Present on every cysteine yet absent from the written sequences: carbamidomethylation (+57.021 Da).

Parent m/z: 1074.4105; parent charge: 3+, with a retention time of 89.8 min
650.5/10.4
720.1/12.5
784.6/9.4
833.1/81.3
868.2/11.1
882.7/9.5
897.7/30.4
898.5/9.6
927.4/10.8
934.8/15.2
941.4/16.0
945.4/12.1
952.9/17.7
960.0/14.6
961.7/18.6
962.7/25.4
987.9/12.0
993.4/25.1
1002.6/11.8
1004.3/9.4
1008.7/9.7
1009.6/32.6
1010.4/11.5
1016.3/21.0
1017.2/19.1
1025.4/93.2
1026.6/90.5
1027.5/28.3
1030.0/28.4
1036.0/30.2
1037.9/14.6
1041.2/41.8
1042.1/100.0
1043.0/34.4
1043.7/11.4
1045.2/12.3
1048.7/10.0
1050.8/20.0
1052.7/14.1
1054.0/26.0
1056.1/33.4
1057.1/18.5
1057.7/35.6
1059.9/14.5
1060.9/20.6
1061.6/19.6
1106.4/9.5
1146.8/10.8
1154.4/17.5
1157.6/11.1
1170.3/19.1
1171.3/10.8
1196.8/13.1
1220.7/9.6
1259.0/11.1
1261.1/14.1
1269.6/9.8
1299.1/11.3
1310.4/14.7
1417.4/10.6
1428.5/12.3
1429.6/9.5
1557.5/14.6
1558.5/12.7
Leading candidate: TS[Phospho]ES[Phospho]SEEFLEEEPEQGVIDFEDESGDK (very weak); TS[Phospho]ESS[Phospho]EEFLEEEPEQGVIDFEDESGDK (very weak); TSES[Phospho]S[Phospho]EEFLEEEPEQGVIDFEDESGDK (very weak); T[Phospho]SES[Phospho]SEEFLEEEPEQGVIDFEDESGDK (very weak)
Measured neutral mass: 3220.210 Da
Matched peaks (first sequence): 1042.1 [p-98(3+)] | 1025.4 [b17-18(2+)] | 833.1 [y15(2+)] | 1041.2 [y9] | 897.7 [y16(2+)] | 1170.3 [b9] | 961.7 [y17(2+)] | 1154.4 [y10] | 1310.4 [y12] | 1557.5 [b12] | 1558.5 [b12 13C] | 720.1 [y13(2+)] | 1428.5 [b11] | 1171.3 [b9 13C] | 1429.6 [b11 13C] | 784.6 [y14(2+)]

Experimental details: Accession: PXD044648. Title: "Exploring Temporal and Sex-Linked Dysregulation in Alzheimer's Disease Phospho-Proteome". Species sampled: Mus musculus. Recorded for this sample: material: hippocampus; time: 9 months of age; extract: TiO2-enriched phosphopeptides. Digestion protease: trypsin. Instrument = LTQ Orbitrap Elite; fragmentation = CID. MS2 resolution: low (0.5 m/z tolerance).